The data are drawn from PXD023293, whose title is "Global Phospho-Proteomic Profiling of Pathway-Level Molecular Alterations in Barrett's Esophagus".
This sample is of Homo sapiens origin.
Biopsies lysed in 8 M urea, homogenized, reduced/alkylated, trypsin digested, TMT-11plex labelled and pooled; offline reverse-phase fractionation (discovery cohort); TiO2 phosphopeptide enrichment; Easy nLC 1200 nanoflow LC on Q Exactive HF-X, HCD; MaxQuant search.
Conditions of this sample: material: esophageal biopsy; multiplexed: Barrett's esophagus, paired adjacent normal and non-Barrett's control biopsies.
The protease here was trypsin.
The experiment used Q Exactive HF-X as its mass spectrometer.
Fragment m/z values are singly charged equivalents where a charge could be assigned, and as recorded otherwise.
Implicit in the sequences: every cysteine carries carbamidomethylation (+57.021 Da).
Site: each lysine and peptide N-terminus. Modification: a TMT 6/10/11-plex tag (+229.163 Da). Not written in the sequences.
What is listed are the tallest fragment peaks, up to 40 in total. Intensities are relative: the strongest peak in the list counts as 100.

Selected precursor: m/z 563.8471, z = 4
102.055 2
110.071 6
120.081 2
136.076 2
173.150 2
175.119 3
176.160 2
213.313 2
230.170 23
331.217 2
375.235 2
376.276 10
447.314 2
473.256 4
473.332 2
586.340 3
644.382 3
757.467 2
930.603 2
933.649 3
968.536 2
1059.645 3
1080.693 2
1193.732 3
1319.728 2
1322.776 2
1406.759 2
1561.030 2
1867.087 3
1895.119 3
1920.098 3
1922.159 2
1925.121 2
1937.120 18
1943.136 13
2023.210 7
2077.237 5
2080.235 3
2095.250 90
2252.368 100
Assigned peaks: 2252.368 precursor, 230.170 tag ion, 376.276 y1, 1059.645 b5, 933.649 y4, 1193.732 y6, 1922.159 y10, 331.217 b1, 1319.728 b7, 1406.759 b8, 930.603 b4, 1322.776 y7, 102.055 immonium E
Proposed peptide: TLKEEMESLKK [0.90]
Molecular formula: C89[13C]16H182N18[15N]4O28S; Theoretical neutral mass: 2251.3633 Da; Backbone bonds with an ion: 6 of 10; Protein match: CTTNBP2 N-terminal-like protein (CTTNBP2NL, Q9P2B4); Taxon: Homo sapiens; Measured neutral mass: 2251.359 Da